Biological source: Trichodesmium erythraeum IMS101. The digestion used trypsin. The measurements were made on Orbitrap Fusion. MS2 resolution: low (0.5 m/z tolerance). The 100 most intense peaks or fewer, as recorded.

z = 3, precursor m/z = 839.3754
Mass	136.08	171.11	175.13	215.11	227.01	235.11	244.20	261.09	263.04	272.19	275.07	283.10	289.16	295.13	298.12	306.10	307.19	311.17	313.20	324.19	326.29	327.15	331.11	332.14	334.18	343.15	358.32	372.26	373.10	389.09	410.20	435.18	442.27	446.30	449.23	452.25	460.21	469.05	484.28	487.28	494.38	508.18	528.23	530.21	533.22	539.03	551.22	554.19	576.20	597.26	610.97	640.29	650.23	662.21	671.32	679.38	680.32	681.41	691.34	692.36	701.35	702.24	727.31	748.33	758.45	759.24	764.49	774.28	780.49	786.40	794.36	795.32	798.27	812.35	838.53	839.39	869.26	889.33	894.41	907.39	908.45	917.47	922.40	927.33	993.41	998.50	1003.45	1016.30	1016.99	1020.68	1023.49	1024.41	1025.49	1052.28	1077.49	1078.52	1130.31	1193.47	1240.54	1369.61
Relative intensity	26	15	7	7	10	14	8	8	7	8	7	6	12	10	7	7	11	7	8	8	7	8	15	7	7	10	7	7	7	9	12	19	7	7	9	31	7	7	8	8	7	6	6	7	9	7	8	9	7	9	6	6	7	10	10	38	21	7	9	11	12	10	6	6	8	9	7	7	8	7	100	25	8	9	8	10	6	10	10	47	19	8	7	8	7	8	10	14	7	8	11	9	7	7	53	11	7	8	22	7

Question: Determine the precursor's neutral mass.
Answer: 2515.104 Da = 3 × (m/z − 1.00728).

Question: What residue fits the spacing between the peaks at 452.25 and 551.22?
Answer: Here the gap is 98.97, a match for valine (V) with its residue mass of 99.07.

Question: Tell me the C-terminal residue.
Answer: Arginine [R].

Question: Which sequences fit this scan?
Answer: DFFM[Oxidation]SATEAMEYGIIDQVYNR
Conf.: very strong
Alternatives: nothing close

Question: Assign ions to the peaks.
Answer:
y1 175.13
y2 289.16
y3 452.25
y4 551.22
y5 679.38
y6 794.36
y7 907.39
y8 1020.68
y9 1077.49
y10 1240.54
y11 1369.61
y13++ 786.40
b2 263.04
b3 410.20
b9 1016.30
y2-NH3 272.19
y3-NH3 435.18
y4-H2O 533.22
y5-NH3 662.21
y8-NH3 1003.45
b7-H2O 798.27
b8-H2O 927.33
a2 235.11
Y immonium 136.08
y5 13C 680.32
y6 13C 795.32
y7 13C 908.45
y9 13C 1078.52

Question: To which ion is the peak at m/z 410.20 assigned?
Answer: m/z: 410.20 | Ion: b3 | Description: the first 3 residues (DFF), charge 1+

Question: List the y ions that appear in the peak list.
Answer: y1, y2, y3, y4, y5, y6, y7, y8, y9, y10, y11 and y13.